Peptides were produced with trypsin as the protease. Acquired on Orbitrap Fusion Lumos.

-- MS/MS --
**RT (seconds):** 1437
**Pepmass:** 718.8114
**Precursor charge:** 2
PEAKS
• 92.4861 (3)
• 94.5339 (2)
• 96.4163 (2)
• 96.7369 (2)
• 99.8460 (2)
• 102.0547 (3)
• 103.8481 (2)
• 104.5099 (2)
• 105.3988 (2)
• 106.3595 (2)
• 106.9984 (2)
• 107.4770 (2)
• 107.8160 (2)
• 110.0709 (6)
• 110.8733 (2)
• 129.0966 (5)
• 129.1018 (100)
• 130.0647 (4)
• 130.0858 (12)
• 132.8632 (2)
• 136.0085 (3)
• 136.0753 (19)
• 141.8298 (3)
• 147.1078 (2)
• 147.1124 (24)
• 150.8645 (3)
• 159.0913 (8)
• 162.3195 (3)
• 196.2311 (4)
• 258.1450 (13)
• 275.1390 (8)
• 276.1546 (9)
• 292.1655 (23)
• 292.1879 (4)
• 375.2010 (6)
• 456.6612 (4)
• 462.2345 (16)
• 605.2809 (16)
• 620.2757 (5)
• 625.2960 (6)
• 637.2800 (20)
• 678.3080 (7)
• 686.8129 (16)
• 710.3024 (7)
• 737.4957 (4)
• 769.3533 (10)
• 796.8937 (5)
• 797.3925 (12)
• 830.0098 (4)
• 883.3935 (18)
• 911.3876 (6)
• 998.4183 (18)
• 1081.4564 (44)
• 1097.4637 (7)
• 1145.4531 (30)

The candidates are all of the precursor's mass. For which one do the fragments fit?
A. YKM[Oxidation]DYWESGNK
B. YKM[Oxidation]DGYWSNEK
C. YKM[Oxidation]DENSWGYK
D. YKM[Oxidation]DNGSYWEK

Candidate D, YKM[Oxidation]DNGSYWEK. Matched b and y ions stand at 6 for A, 7 for B, 6 for C and 10 for D.

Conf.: 0.99
Marked peaks: immonium E 102.0547; y1-H2O 129.1018; y1-NH3 130.0858; immonium Y 136.0753; y1 147.1124; immonium W 159.0913; y2-H2O 258.1450; b2-NH3 275.1390; y2 276.1546; b2 292.1655; b3-CH4SO 375.2010; y3 462.2345; y10-CH4SO++ 605.2809; y4 625.2960; y10++ 637.2800; precursor-CH4SO++ 686.8129; precursor-NH3++ 710.3024; y6 769.3533; y7 883.3935; b8-CH4SO 911.3876; y8 998.4183; y9-CH4SO 1081.4564; b9-CH4SO 1097.4637; y9 1145.4531